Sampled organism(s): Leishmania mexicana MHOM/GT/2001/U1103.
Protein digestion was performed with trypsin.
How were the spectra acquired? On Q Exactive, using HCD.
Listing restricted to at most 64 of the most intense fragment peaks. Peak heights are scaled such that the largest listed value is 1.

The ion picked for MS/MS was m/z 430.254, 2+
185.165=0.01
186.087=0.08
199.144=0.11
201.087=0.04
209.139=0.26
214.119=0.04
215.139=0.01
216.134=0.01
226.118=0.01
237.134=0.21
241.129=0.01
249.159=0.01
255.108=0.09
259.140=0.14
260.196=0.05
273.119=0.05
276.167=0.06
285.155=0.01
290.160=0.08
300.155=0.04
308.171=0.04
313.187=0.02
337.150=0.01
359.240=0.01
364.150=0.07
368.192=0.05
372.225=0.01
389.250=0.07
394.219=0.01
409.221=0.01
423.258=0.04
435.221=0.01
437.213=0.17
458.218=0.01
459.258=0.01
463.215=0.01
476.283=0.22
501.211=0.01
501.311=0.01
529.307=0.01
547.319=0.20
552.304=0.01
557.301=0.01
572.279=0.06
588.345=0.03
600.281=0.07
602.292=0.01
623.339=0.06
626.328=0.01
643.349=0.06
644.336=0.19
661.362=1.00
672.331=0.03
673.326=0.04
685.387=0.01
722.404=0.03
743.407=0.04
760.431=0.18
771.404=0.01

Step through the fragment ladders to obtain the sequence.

At charge 2+, a precursor m/z of 430.254 gives a neutral mass of 858.493 Da.

y ions read from the C-terminal end; the starting point is water plus a proton (19.018):
y2 276.167: +257.149 = a gap that could be E + K, or R + T
y3 389.250: +113.083 = L/I
y4 476.283: +87.033 = S
y5 547.319: +71.036 = A
y6 661.362: +114.043 = N
y7 760.431: +99.069 = V
Whole peptide (MH+) minus the last y ion: 99.07 = V

Beginning at a proton (1.007), read the b ions from the N-terminus:
b2 199.144: +198.137 = a mass that would fit V + V
b3 313.187: +114.043 = N
b? 685.387: +372.200 = a gap, not read here
Delta (MH+ - H2O - last b): 156.10 = R

Joining the ladders at b 685.387 and y 276.167: 101.05 = T

We match the spectrum to VVNASITR, calculated mass 858.492 Da. Caveat: nothing in these steps tells L from I.

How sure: 0.99
Identified fragments:
- internal NA, 186.087
- b2, 199.144
- internal VN, 214.119
- internal IT, 215.139
- internal NAS-18, 255.108
- y2-17, 259.140
- internal NAS, 273.119
- y2, 276.167
- internal VNA, 285.155
- b3, 313.187
- y3-17, 372.225
- y3, 389.250
- y4-17, 459.258
- y4, 476.283
- y5-18, 529.307
- y5, 547.319
- y6-18, 643.349
- y6-17, 644.336
- y6, 661.362
- b7, 685.387
- y7-17, 743.407
- y7, 760.431
Probable co-eluting peptide: HVAEYLK [z=2] - b2 237.134, y2 260.196, b3 308.171, y3 423.258, b4 437.213, y4 552.304, b5 600.281, y5 623.339, y6 722.404